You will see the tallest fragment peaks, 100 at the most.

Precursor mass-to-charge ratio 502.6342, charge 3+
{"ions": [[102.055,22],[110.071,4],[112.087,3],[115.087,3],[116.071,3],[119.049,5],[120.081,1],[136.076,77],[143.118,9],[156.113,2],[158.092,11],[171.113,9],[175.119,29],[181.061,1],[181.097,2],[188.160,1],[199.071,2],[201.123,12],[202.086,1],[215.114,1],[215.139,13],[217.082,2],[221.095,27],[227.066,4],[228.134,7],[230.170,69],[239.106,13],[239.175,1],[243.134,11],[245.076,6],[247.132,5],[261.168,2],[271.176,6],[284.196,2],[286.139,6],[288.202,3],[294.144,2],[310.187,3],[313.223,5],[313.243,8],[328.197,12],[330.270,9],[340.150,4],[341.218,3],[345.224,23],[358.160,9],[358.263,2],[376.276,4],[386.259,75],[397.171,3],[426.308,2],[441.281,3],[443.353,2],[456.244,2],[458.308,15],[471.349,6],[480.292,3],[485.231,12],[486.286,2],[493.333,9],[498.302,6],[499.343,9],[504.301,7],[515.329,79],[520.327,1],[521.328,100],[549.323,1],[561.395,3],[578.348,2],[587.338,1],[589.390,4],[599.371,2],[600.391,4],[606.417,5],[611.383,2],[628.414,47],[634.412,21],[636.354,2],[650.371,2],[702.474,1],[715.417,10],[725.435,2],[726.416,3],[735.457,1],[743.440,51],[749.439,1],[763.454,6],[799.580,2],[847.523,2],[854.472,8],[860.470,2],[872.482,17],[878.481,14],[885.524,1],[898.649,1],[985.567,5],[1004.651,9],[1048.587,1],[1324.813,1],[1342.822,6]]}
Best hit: YK(tmt)LEDLGLGLR
Match confidence: confident
Cleavages seen: 10 of 10; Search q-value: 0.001; Neutral mass: 1504.881 Da
Peak labels:
102.055 imm(E)
112.087 imm(R-NH3)
136.076 imm(Y)
143.118 int LG-CO
158.092 y1-NH3+
171.113 int LG
175.119 y1+
215.139 int LE-CO
217.082 int ED-CO
227.066 int ED-H2O
228.134 int GLG
230.170 whole tag
243.134 int LE
245.076 int ED
261.168 b2++
271.176 y2-NH3+
284.196 int LGL
286.139 int DLG
288.202 y2+
328.197 y3-NH3+
340.150 int LED-H2O
341.218 int LGLG
345.224 y3+
358.160 int LED
441.281 y4-NH3+
443.353 int K(tmt)L-CO
458.308 y4+
471.349 int K(tmt)L
493.333 a2+
498.302 y5-NH3+
504.301 b2-NH3+
515.329 y5+
521.328 b2+
600.391 int K(tmt)LE
606.417 a3+
611.383 y6-NH3+
628.414 y6+
634.412 b3+
715.417 int K(tmt)LED
725.435 y7-H2O+
726.416 y7-NH3+
735.457 a4+
743.440 y7+
763.454 b4+
854.472 y8-H2O+
860.470 b5-H2O+
872.482 y8+
878.481 b5+
985.567 y9+
1048.587 b7+
1324.813 y10-H2O+
1342.822 y10+

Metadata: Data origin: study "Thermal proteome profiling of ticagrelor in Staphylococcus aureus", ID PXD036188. The biological source of the sample is Staphylococcus aureus. Proteolysis: trypsin. Analysis was carried out on Q Exactive.